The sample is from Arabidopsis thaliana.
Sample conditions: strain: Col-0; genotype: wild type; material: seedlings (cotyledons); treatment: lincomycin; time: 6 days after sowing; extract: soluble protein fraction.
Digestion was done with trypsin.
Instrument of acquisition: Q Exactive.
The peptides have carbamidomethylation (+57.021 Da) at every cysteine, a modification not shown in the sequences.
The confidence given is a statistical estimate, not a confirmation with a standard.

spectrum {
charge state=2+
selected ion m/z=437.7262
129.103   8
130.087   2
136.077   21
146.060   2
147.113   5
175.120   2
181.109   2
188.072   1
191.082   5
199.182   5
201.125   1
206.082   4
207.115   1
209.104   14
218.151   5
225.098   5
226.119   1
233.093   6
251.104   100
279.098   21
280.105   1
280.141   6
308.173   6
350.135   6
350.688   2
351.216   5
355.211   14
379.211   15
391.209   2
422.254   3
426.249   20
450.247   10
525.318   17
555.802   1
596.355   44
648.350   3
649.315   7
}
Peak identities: 147.113 (y(1)), 218.151 (y(2)), 355.211 (y(3)), 426.249 (y(4)), 525.318 (y(5)), 596.355 (y(6)), 279.098 (b(2)), 350.135 (b(3)), 129.103 (y(1)-18), 130.087 (y(1)-17), 201.125 (y(2)-17), 251.104 (a(2)), 181.109 (internal-AH-28), 209.104 (internal-AH), 280.141 (internal-AHA), 308.173 (internal-VAH), 379.211 (internal-AVAH), 136.077 (immonium Y)
Matches: {"DYAVAHAK": "99%"}
Formula: C39H59N11O12
Monoisotopic mass: 873.4345 Da
Cleavages seen: 6 of 7
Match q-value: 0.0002
Measured neutral mass: 873.438 Da